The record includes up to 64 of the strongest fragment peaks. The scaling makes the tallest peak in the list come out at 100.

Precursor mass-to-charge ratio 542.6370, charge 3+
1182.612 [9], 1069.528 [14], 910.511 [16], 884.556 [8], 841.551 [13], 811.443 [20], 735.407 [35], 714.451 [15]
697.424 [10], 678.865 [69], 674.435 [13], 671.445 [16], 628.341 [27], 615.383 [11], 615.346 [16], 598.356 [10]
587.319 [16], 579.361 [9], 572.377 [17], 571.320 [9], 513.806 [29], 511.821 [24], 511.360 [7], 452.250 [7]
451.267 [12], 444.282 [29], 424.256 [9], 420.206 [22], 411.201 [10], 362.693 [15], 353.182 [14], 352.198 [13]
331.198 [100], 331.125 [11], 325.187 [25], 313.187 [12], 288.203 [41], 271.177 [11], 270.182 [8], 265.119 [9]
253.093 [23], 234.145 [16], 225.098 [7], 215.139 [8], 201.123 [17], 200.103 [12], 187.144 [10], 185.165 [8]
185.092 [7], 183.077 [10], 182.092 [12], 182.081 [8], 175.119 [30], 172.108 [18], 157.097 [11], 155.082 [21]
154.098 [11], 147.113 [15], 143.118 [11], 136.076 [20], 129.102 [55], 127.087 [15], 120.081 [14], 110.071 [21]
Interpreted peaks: 678.865 -> y12++, 129.102 -> a2, 288.203 -> y2, 735.407 -> y13++, 175.119 -> y1, 513.806 -> y9++, 628.341 -> y11++, 811.443 -> y7-NH3, 910.511 -> y8-NH3, 615.346 -> y5, 157.097 -> b2, 331.125 -> internal TND, 271.177 -> y2-NH3, 571.320 -> y10++, 270.182 -> b3
Candidate peptides:
1) GVITNDVVGRPTEIR, 99%
PTMs: none
Formula: C69H120N22O23
Theoretical neutral mass: 1624.8897 Da
Error: -0.3 ppm
Intensity explained: 34%
Bonds covered: 8 of 14
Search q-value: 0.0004
Protein match: Uncharacterized protein (O3P69_007592, A0AAW0V0L1)
Location: 1361-1375
Order not fixed by the main ion series: G1-V2, V7-R10, P11-E13

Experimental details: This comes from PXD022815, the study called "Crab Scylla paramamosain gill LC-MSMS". organism=Scylla paramamosain. Cleaved with trypsin. These are HCD spectra acquired on Orbitrap Fusion Lumos.